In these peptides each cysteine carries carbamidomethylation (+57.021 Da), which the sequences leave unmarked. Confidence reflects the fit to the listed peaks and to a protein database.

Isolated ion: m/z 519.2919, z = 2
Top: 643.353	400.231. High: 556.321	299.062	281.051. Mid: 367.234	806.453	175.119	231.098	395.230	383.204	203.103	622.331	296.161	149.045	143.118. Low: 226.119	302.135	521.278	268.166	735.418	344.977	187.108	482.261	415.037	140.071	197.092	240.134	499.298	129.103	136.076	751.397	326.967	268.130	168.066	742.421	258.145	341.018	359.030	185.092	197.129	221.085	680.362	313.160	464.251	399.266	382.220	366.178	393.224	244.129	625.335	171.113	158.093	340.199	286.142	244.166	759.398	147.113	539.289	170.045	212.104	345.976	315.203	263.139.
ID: [-17.0265]-QLAVSGVPQR
Confidence: 0.99
Also possible: none close
PTMs: cyclisation to pyroglutamate on the N-terminus
Chemical formula: C45H76N14O14
Calculated monoisotopic mass: 1036.5665 Da
Share of listed intensity explained: 58%
Protein: Transketolase-like protein 2 (TKTL2, Q9H0I9)
Taxon: Homo sapiens
Observed mass: 1036.569 Da
Order not shown by the fragments: Q1-A3, P8-Q9
Peaks accounted for: 175.119 y1, 400.231 y3, 499.298 y4, 556.321 y5, 643.353 y6, 742.421 y7, 296.161 b3, 395.230 b4, 482.261 b5, 539.289 b6, 158.093 y1-17, 382.220 y3-18, 383.204 y3-17, 464.251 b5-18, 521.278 b6-18, 197.129 a2, 268.166 a3, 367.234 a4, 143.118 int AV-28, 171.113 int AV, 187.108 int VS, 226.119 int PQ, 240.134 int AVS-18, 244.129 int VSG, 258.145 int AVS

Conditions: Biological source: Homo sapiens. Precursor fragmentation: HCD.